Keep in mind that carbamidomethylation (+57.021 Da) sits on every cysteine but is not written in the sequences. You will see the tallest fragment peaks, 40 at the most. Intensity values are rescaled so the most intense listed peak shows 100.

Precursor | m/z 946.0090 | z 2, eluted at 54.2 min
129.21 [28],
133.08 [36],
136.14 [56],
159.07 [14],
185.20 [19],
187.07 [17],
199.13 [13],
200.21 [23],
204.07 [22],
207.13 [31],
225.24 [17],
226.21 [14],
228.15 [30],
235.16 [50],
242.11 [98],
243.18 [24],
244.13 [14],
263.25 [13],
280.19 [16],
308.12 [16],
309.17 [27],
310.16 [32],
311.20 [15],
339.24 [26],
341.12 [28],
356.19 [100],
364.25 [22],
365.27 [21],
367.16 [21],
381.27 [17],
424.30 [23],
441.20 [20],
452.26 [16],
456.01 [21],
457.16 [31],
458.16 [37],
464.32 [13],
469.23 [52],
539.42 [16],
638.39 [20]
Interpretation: IQNILSEKPTVTTVYAN (prob. 90%)
Molecular formula: C84H139N21O28 | Monoisotopic mass: 1890.0098 Da | Mass error: -3.4 ppm | Explained intensity: 42% | Bonds covered: 6 of 16 | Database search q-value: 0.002 | Protein match: Serum paraoxonase/arylesterase 2 (PON2, Q15165) | Location: 306-322 | Organism: Homo sapiens | Observed mass: 1890.003 Da | Specificity: one end was not made by the enzyme | Order not fixed by the main ion series: I1-Q2, L5-V14
Peak identities: 133.08 y1, 136.14 Y immonium, 187.07 y2-NH3, 204.07 y2, 242.11 b2, 339.24 b3-NH3, 356.19 b3, 367.16 y3, 441.20 a4, 452.26 b4-NH3, 469.23 b4

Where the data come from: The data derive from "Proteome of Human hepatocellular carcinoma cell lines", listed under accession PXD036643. The sample is from Homo sapiens. Recorded for this sample: run type: fraction series; strain: HCCLM3; material: cultured cells; health: hepatocellular carcinoma; medium: DMEM with 10% fetal bovine serum; extract: whole-cell lysate tryptic peptides, high-pH reversed-phase fractionated; fraction: 5. Proteins were proteolysed with trypsin. Spectra from Q Exactive HF, fragmentation method HCD. Fragment tolerance: 0.5 m/z.